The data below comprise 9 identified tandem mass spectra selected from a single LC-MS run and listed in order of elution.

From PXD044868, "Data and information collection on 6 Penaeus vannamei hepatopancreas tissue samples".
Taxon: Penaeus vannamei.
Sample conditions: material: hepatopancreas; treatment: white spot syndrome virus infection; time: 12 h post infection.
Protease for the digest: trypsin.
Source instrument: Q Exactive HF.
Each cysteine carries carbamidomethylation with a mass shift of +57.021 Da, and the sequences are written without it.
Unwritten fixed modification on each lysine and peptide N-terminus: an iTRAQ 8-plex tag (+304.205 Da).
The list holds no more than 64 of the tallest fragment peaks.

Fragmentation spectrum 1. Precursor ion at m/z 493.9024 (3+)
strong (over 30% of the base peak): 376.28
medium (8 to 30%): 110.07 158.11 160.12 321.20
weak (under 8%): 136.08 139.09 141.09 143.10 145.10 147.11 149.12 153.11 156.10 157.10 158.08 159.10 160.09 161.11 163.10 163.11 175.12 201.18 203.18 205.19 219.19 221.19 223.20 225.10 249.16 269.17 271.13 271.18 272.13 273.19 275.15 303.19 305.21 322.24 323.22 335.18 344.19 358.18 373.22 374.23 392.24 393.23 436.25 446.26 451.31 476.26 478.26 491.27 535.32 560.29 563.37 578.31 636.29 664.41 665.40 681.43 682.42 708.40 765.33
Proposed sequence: ADSHECPFGR (strong, 90%)
Cleavages seen: 6 of 9; Order not fixed by the main ion series: A1-D2, P7-G9
Fragment matches: 175.12 y1; 476.26 y4; 636.29 y5; 765.33 y6; 491.27 b2; 578.31 b3; 358.18 b4++; 560.29 b3-H2O; 110.07 imm H

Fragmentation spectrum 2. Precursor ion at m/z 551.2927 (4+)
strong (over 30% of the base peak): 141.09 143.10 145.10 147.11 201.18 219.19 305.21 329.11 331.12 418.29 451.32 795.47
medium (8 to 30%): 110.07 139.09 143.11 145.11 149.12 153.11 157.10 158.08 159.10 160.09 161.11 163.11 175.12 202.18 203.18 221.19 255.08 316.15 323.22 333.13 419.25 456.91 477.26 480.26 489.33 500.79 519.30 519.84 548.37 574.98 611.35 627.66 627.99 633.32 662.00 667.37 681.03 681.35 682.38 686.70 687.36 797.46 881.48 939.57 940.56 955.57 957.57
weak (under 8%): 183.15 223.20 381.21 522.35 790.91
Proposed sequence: NIRDNEEKDSAFR (strong, 85%)
Cleavages seen: 4 of 12; Order not fixed by the main ion series: I2-D9, S10-A11
Fragment matches: 175.12 y1; 480.26 y4; 419.25 b1; 574.98 b9+++; 627.66 b11+++; 627.99 b11+++ 13C

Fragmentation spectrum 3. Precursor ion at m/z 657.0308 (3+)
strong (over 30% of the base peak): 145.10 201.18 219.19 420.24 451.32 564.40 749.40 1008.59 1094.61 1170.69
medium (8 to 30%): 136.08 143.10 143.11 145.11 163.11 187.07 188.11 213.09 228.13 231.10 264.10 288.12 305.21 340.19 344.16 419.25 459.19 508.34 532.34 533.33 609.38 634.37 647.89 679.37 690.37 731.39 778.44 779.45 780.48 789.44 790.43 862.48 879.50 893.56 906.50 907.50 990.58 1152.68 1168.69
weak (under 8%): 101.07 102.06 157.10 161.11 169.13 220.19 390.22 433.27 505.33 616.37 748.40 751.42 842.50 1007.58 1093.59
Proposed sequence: QQEVPVM(ox)DITGK (strong, 90%)
Cleavages seen: 7 of 11; Order not fixed by the main ion series: Q2-E3, P5-M7, D8-I9
Fragment matches: 451.32 y1; 508.34 y2; 609.38 y3; 419.25 y5++; 433.27 b1; 690.37 b3; 789.44 b4; 533.33 a2; 101.07 imm Q; 102.06 imm E; 305.21 whole tag

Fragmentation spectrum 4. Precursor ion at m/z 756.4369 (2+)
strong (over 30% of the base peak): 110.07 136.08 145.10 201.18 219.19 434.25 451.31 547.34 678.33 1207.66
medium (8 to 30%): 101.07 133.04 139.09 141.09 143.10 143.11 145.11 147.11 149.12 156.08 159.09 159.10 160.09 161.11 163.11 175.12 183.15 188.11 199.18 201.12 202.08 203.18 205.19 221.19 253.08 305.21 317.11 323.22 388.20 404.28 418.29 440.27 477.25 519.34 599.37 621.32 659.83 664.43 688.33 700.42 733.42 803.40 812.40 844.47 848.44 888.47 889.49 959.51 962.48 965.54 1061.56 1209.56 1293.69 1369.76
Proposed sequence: ELWDNVK (very strong, 99%)
Cleavages seen: 6 of 6; Order not fixed by the main ion series: none
Fragment matches: 451.31 y1; 664.43 y3; 965.54 y5; 434.25 b1; 547.34 b2; 733.42 b3; 848.44 b4; 962.48 b5; 1061.56 b6; 519.34 a2; 159.09 imm W

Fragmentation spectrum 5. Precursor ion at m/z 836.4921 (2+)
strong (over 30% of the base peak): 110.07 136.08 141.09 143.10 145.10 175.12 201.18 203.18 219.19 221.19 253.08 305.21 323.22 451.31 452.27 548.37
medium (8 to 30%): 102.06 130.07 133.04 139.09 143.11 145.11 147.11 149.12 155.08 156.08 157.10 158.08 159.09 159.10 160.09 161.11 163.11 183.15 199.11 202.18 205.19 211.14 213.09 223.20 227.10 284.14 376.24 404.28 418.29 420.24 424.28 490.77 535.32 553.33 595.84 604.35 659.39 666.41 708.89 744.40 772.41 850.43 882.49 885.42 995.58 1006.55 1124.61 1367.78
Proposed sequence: FTISEIEPK (very strong, 99%)
Cleavages seen: 7 of 8; Order not fixed by the main ion series: S4-E5
Fragment matches: 451.31 y1; 548.37 y2; 1006.55 y6; 452.27 b1; 553.33 b2; 666.41 b3; 882.49 b5; 995.58 b6; 1124.61 b7; 659.39 y3-H2O; 535.32 b2-H2O; 424.28 a1; 102.06 imm E

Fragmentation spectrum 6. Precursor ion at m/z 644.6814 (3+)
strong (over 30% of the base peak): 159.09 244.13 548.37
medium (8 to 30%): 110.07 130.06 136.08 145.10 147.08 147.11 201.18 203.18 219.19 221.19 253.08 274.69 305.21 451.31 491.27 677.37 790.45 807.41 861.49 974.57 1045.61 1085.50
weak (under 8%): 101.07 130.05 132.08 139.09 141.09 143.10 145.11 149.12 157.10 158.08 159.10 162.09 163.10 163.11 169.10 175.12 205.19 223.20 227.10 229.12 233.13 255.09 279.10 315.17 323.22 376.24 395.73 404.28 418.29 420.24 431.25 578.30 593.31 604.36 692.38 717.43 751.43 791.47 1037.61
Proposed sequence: SNSVDYDWLPK (very strong, 99%)
Cleavages seen: 6 of 10; Order not fixed by the main ion series: S1-S3, Y6-D7, W8-L9
Fragment matches: 451.31 y1; 548.37 y2; 274.69 y2++; 593.31 b3; 692.38 b4; 807.41 b5; 1085.50 b7; 136.08 imm Y; 159.09 imm W

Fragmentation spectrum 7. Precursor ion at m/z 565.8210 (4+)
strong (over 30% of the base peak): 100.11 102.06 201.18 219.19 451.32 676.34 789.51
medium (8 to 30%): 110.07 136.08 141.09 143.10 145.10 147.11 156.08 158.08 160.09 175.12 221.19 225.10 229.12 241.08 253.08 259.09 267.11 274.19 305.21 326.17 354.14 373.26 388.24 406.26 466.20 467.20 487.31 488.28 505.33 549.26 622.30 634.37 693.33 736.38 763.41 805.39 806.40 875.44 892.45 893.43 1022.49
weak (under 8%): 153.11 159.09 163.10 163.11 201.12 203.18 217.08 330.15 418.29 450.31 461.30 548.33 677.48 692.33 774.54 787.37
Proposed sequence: TVEEELLSHEPQLK (very strong, 99%)
Cleavages seen: 7 of 13; Order not fixed by the main ion series: L6-E10, P11-L13
Fragment matches: 451.32 y1; 789.51 y4; 406.26 b1; 505.33 b2; 634.37 b3; 763.41 b4; 892.45 b5; 736.38 b10++; 274.19 y2-NH3++; 487.31 b2-H2O; 354.14 internal SHE; 102.06 imm E; 110.07 imm H; 305.21 whole tag

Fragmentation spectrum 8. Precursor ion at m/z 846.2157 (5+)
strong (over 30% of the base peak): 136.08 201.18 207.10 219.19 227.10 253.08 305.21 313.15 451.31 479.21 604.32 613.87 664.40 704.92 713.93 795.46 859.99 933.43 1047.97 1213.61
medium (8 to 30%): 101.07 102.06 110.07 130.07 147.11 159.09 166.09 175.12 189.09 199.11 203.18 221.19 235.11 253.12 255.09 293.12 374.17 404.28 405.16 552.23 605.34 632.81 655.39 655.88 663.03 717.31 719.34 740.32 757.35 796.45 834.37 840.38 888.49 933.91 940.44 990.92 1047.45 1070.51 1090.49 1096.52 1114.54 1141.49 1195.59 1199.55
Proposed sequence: KFNLDTVYEGQTEIDGEMYSVEHVDDGPGAFR (very strong, 99%)
Cleavages seen: 16 of 31; Order not fixed by the main ion series: K1-D5, Q11-E13, D15-E17, M18-V21, G27-F31
Fragment matches: 175.12 y1; 604.32 y6; 719.34 y7; 834.37 y8; 933.43 y9; 1070.51 y10; 1199.55 y11; 840.38 y15++; 990.92 y18++; 1047.45 y19++; 613.87 b5++; 664.40 b6++; 713.93 b7++; 795.46 b8++; 859.99 b9++; 888.49 b10++; 655.39 b6-H2O++; 655.88 b6-NH3++; 704.92 b7-H2O++; 479.21 internal DTVY; 101.07 imm Q; 102.06 imm E; 110.07 imm H; 136.08 imm Y

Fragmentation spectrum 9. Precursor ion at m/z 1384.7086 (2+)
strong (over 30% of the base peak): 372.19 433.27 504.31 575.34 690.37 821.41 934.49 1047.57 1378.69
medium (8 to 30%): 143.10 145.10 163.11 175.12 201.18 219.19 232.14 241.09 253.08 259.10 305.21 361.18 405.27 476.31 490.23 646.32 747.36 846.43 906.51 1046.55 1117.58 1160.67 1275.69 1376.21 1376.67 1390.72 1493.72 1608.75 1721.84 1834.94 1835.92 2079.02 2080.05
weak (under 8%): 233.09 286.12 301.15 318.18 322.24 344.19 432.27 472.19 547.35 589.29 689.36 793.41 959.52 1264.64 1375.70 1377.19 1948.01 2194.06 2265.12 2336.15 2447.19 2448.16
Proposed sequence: QAADMILLDDNFASIVTGVEEGR (very strong, 99%)
Cleavages seen: 22 of 22; Order not fixed by the main ion series: none
Fragment matches: 175.12 y1; 232.14 y2; 361.18 y3; 490.23 y4; 589.29 y5; 646.32 y6; 747.36 y7; 846.43 y8; 959.52 y9; 1046.55 y10; 1117.58 y11; 1264.64 y12; 1378.69 y13; 1493.72 y14; 1608.75 y15; 1721.84 y16; 1948.01 y18; 2079.02 y19; 2194.06 y20; 2265.12 y21; 2336.15 y22; 433.27 b1; 504.31 b2; 575.34 b3; 690.37 b4; 821.41 b5; 934.49 b6; 1047.57 b7; 1160.67 b8; 1275.69 b9; 1390.72 b10; 405.27 a1; 476.31 a2; 547.35 a3; 793.41 a5; 906.51 a6; 1375.70 precursor-H2O++; 1376.21 precursor-NH3++; 305.21 whole tag